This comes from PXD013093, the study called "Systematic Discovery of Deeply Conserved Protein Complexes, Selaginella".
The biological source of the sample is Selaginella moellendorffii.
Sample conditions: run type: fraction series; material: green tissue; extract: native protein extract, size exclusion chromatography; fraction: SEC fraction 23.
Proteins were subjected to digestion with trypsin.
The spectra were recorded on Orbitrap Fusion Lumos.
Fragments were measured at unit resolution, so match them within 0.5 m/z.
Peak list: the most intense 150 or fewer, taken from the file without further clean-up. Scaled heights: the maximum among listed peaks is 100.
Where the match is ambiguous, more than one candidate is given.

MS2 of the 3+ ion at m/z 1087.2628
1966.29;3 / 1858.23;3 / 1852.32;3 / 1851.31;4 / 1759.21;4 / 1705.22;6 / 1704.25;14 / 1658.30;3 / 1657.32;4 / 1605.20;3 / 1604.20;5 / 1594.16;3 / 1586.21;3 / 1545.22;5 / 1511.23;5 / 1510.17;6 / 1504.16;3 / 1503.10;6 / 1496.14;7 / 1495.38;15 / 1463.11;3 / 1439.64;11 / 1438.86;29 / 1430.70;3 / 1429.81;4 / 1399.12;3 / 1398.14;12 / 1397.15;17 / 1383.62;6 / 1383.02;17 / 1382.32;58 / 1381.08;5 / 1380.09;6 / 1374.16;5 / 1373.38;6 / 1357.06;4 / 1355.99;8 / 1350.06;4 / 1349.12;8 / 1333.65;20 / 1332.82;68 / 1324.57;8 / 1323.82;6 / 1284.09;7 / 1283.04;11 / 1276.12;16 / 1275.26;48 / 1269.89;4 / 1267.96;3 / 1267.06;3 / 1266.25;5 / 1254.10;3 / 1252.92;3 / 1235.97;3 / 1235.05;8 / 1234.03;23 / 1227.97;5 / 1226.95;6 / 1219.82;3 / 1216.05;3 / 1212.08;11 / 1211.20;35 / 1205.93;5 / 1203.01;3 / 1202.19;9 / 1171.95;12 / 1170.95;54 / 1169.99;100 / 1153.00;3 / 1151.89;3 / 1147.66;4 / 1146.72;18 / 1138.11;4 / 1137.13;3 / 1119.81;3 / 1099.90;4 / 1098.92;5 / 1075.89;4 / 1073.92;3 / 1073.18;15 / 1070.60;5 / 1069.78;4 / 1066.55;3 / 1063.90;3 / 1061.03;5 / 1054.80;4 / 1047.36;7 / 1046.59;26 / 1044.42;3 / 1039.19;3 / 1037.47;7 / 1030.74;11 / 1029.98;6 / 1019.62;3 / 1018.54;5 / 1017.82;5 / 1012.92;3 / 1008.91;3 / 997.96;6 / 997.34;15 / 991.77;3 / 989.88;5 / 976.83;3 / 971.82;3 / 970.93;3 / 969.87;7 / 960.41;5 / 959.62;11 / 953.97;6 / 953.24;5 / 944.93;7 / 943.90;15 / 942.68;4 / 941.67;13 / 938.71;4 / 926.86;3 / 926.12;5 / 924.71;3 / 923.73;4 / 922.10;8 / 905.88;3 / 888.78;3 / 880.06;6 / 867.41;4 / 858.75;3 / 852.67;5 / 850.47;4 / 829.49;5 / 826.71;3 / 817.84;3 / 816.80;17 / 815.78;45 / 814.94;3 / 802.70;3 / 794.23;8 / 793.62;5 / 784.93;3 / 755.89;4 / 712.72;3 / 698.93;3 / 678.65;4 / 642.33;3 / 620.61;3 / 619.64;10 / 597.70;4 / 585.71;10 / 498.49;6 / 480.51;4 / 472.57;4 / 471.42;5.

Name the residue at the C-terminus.
R (arginine).

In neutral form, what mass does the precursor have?
3258.767 Da, from (m/z − 1.00728) × 3.

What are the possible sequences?
TAVLLVDKEEQEFTFLNLPEKPVPSFLR
How sure: confident

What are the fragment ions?
498.49 [b5] | 585.71 [y10^2] | 597.70 [b6] | 619.64 [y5] | 620.61 [y5+i] | 712.72 [b7] | 815.78 [y7] | 816.80 [y7+i] | 943.90 [y8] | 944.93 [y8+i] | 959.62 [y24^3] | 969.87 [b9] | 970.93 [b9+i] | 997.34 [y25^3] | 1098.92 [b10] | 1099.90 [b10+i] | 1169.99 [y10] | 1170.95 [y10+i] | 1226.95 [b11] | 1227.97 [b11+i] | 1283.04 [y11] | 1284.09 [y11+i] | 1355.99 [b12] | 1357.06 [b12+i] | 1397.15 [y12] | 1398.14 [y12+i] | 1503.10 [b13] | 1504.16 [b13+i] | 1510.17 [y13] | 1511.23 [y13+i] | 1604.20 [b14] | 1605.20 [b14+i] | 1657.32 [y14] | 1658.30 [y14+i]

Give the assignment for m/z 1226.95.
For m/z 1226.95, the assignment is b11: the first 11 residues (TAVLLVDKEEQ), charge 1+.

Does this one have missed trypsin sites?
The enzyme failed to cut after K8, giving a count of 1.